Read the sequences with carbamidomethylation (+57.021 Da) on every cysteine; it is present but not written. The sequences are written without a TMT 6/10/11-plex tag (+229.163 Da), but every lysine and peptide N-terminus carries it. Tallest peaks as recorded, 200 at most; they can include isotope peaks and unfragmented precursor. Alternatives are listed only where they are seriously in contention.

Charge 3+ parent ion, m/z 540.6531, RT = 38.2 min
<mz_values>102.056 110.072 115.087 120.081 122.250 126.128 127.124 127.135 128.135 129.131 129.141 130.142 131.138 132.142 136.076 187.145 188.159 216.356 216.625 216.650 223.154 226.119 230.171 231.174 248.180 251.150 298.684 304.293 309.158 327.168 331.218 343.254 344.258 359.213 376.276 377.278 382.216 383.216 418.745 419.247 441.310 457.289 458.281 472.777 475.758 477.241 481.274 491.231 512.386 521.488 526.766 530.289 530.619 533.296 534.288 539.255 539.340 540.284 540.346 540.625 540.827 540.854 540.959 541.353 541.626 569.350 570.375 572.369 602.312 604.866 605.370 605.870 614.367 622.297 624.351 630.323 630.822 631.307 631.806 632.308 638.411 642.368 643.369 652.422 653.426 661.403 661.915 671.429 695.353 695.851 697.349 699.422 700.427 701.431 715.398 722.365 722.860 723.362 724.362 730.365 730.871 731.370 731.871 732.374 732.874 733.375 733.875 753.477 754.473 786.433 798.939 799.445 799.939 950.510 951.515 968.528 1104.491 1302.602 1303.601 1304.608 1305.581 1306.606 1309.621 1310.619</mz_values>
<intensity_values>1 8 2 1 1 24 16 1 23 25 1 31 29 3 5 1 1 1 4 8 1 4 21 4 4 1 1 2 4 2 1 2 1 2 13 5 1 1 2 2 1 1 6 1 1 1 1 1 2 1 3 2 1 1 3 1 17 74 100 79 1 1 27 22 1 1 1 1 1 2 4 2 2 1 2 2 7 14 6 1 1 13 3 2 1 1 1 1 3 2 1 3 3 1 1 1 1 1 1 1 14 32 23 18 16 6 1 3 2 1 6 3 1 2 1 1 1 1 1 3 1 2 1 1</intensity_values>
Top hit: LDPSPQTIYK [99%]
Error: +2.4 ppm | Bonds covered: 6 of 9 | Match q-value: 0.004
Interpreted peaks:
* 126.128 = reporter ion
* 127.124 = reporter ion
* 127.135 = reporter ion
* 128.135 = reporter ion
* 129.131 = reporter ion
* 129.141 = reporter ion
* 130.142 = reporter ion
* 131.138 = reporter ion
* 132.142 = reporter ion isotope
* 136.076 = immonium Y
* 230.171 = cleaved tag
* 231.174 = cleaved tag isotope
* 343.254 = b(1)
* 344.258 = b(1) isotope
* 376.276 = y(1)
* 377.278 = y(1) isotope
* 458.281 = b(2)
* 481.274 = y(6)-17^2+
* 614.367 = a(4)
* 624.351 = b(4)-18
* 642.368 = b(4)
* 643.369 = b(4) isotope
* 652.422 = y(3)
* 653.426 = y(3) isotope
* 753.477 = y(4)
* 950.510 = b(7)-18
* 951.515 = b(7)-18 isotope
* 968.528 = b(7)

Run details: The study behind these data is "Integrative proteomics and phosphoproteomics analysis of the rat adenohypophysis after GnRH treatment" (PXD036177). The material is from Rattus norvegicus. Conditions of this sample: material: adenohypophysis; multiplexed conditions: negative control and GnRH (gonadorelin) treated. Peptides were generated by digestion with trypsin. Instrument and fragmentation method: Q Exactive HF, HCD.